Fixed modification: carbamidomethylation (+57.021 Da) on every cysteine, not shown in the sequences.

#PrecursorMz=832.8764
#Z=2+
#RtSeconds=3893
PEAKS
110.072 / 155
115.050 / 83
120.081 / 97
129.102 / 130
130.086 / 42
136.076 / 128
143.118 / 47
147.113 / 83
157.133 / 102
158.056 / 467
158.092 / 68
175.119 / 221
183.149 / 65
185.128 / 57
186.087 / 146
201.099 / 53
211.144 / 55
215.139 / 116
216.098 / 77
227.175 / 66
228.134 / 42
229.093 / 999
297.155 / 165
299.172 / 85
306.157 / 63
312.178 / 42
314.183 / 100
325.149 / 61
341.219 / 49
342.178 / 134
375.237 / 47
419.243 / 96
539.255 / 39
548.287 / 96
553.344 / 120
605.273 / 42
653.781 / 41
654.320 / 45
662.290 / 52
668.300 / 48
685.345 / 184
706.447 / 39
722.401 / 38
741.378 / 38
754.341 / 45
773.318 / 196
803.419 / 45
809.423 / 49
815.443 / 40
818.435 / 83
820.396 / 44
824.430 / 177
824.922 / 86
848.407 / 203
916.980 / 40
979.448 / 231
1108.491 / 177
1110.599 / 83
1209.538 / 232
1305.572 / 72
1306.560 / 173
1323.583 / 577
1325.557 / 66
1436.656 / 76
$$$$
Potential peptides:
1. [Carbamyl]-NAINTEMYHEIMR | 0.99
Modified residues: carbamylation on the N-terminus
Chemical formula: C69H109N21O23S2
Precursor mass error: -3.9 ppm
Intensity explained: 68%
Cleavages seen: 12 of 12
Source protein: Enoyl-CoA delta isomerase 2 (ECI2, O75521)
Neutral mass: 1663.738 Da
Order not fixed by the main ion series: none
Peak annotations:
mz,ion
229.093,b2
1323.583,y10
158.056,b1
1209.538,y9
979.448,y7
175.119,y1
848.407,y6
685.345,y5
1108.491,y8
1306.560,y10-NH3
110.072,immonium H
342.178,b3
136.076,immonium Y
157.133,int. AI-CO
314.183,a3
419.243,y3
548.287,y4
299.172,int. AIN
216.098,int. NT
1436.656,y11
1305.572,y10-H2O
158.092,y1-NH3
306.157,y2
325.149,b3-NH3
185.128,int. AI
201.099,a2
662.290,y10(2+)
668.300,b6-H2O
228.134,int. IN
605.273,y9(2+)
653.781,y10-NH3(2+)
539.255,b5-H2O

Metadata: The analysed material came from Homo sapiens. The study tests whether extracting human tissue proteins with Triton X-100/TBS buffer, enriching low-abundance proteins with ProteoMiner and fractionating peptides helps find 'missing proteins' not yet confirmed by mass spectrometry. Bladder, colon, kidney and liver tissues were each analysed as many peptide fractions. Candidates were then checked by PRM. Sample details: material: liver tissue; method: LC-MS/MS, Q Exactive HF. Digest: trypsin. Ions fragmented via HCD.